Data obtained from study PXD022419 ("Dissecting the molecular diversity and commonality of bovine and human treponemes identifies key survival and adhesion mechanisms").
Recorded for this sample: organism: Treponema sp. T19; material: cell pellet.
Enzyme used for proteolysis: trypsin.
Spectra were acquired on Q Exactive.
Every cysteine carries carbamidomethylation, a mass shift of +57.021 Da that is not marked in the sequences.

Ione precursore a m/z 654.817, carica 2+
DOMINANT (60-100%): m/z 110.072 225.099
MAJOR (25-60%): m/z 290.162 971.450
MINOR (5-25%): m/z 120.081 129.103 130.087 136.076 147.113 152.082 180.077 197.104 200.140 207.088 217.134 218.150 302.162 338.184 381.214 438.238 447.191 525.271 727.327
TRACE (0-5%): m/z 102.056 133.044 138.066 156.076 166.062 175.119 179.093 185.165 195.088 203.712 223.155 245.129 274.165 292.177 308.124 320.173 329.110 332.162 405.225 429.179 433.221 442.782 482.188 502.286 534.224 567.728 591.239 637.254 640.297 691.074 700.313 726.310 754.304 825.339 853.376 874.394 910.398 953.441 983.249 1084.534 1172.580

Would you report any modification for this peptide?
No.

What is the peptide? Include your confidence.
HSLPFSDSGYAK, secure

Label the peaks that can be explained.
110.07: imm(H) | 225.10: b2 | 971.45: y9 | 136.08: imm(Y) | 129.10: y1-H2O | 147.11: y1 | 525.27: y5 | 130.09: y1-NH3 | 218.15: y2 | 207.09: b2-H2O | 727.33: y7 | 447.19: int. PFSD | 197.10: a2 | 217.13: int. PF-CO | 200.14: y2-H2O | 338.18: b3 | 120.08: imm(F) | 438.24: y4 | 381.21: y3 | 245.13: int. PF | 320.17: b3-H2O | 308.12: int. SGY | 1084.53: y10 | 591.24: int. PFSDSG | 534.22: int. PFSDS | 910.40: b9-H2O | 332.16: int. PFS | 874.39: y8 | 953.44: y9-H2O | 853.38: b8-H2O | 640.30: y6

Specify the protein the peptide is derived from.
endopeptidase La (HMPREF9195_02006, A0AA87NL21, Treponema medium), residues 495 to 506.